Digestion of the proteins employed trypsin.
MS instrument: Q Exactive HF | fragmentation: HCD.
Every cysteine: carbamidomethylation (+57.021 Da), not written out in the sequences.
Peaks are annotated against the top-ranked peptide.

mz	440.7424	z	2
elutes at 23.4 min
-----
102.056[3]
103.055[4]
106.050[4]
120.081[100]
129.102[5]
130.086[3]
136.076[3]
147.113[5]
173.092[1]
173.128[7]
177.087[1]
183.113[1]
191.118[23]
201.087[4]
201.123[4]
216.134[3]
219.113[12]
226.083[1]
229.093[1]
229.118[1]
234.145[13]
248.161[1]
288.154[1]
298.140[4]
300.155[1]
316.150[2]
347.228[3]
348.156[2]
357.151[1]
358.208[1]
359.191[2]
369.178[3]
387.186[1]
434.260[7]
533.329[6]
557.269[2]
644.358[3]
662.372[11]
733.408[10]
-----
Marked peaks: imm(E) 102.056, imm(F) 120.081, y1-18 129.102, y1-17 130.086, y1 147.113, AE-28 internal 173.092, SI-28 internal 173.128, SI-18 internal 183.113, a2 191.118, AE internal 201.087, SI internal 201.123, y2-18 216.134, b2 219.113, EV internal 229.118, y2 234.145, SIS internal 288.154, EVS-18 internal 298.140, AEV internal 300.155, EVS internal 316.150, y3 347.228, b3 348.156, AEVS internal 387.186, y4 434.260, y5 533.329, y6-18 644.358, y6 662.372, y7 733.408
Top hit: FAEVSISK
Match confidence: very high
Other contenders: n/a
Mods: none
Theoretical neutral mass: 879.4702 Da
Bonds covered: 7 of 7
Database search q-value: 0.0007
Precursor neutral mass: 879.470 Da